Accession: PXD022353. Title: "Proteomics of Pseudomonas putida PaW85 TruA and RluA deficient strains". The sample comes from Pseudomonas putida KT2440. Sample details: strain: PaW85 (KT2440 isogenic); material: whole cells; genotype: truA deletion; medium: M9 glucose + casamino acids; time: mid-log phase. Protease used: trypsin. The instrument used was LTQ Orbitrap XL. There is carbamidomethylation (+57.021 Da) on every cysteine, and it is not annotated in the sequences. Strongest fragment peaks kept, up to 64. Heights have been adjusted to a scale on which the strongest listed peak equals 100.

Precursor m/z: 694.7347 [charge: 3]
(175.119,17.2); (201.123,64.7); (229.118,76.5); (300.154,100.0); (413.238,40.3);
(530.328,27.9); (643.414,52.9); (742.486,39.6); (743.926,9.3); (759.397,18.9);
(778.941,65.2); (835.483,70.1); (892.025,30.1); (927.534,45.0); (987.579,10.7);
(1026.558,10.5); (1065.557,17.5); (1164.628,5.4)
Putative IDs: {"DLALIAGRDVASSAVLELIR": "90%"}
Chemical formula: C91H160N26O29
Theoretical neutral mass: 2081.1845 Da
Mass error: -1.0 ppm
Explained intensity: 92%
Bond coverage: 9 of 19
Protein match: Phenylalanine--tRNA ligase beta subunit (pheT, Q88K22)
Residues: 707-726
Organism: Pseudomonas putida
Observed mass: 2081.182 Da
Order taken from the database: D1-L2, A6-A11, S12-A14, E17-I19
Peak annotations: y1 at 175.119 | a2 at 201.123 | b2 at 229.118 | b3 at 300.154 | b4 at 413.238 | y4 at 530.328 | y5 at 643.414 | y6 at 742.486 | y15^2 at 778.941 | y16^2 at 835.483 | y17^2 at 892.025 | y18^2 at 927.534 | y9 at 987.579 | b12-18 at 1164.628